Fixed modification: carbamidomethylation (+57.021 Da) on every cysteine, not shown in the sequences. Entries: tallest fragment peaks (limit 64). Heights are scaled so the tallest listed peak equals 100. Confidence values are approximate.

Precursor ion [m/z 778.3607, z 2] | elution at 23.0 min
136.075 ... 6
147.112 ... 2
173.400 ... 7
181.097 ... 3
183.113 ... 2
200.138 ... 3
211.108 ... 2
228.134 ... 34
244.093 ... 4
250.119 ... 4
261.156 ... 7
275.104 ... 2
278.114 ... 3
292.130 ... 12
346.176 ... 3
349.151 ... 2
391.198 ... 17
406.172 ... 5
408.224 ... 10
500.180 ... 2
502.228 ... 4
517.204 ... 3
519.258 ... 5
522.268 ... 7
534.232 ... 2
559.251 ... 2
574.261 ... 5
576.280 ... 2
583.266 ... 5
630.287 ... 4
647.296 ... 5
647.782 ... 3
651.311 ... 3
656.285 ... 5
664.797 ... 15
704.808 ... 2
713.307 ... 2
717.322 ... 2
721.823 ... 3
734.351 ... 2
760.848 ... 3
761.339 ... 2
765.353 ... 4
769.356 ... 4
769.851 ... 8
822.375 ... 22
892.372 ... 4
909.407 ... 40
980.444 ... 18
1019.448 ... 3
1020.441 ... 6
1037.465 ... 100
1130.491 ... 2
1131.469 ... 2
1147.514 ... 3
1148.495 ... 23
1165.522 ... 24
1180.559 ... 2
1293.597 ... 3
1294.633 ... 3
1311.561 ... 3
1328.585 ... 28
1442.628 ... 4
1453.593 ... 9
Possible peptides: {"INYQGASGNENFNK": "99%"}
Elemental formula: C66H98N20O24 | Theoretical neutral mass: 1554.7063 Da | Error: +0.4 ppm | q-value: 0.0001 | Taxon: Ferrimicrobium acidiphilum | Measured neutral mass: 1554.707 Da | Stretches of unproven order: none
Explained peaks: 147.112 y1; 261.156 y2; 408.224 y3; 522.268 y4; 651.311 y5; 765.353 y6; 822.375 y7; 909.407 y8; 980.444 y9; 1037.465 y10; 1165.522 y11; 583.266 y11++; 1328.585 y12; 664.797 y12++; 1442.628 y13; 721.823 y13++; 228.134 b2; 391.198 b3; 519.258 b4; 576.280 b5; 734.351 b7; 1148.495 b11; 892.372 y8-NH3; 1019.448 y10-H2O; 1020.441 y10-NH3; 1147.514 y11-H2O; 574.261 y11-H2O++; 1311.561 y12-NH3; 656.285 y12-NH3++; 713.307 y13-NH3++; 211.108 b2-NH3; 502.228 b4-NH3; 559.251 b5-NH3; 630.287 b6-NH3; 717.322 b7-NH3; 1130.491 b11-H2O; 1131.469 b11-NH3; 200.138 a2; 769.356 precursor-H2O++; 769.851 precursor-NH3++; 244.093 NE internal; 250.119 NY-CO internal; 278.114 NY internal; 292.130 YQ internal; 349.151 YQG internal; 406.172 NYQ internal; 136.075 imm(Y)

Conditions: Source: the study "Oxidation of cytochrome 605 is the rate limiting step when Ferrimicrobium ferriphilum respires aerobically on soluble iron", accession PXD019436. The sample was sourced from Ferrimicrobium acidiphilum DSM 19497. Conditions of this sample: run type: fraction series; strain: DSM 19497; material: cells; fraction: basic reverse phase fraction 05. Proteins were cut into peptides with trypsin. Peptides were fragmented with HCD and the spectra were recorded on Orbitrap Fusion.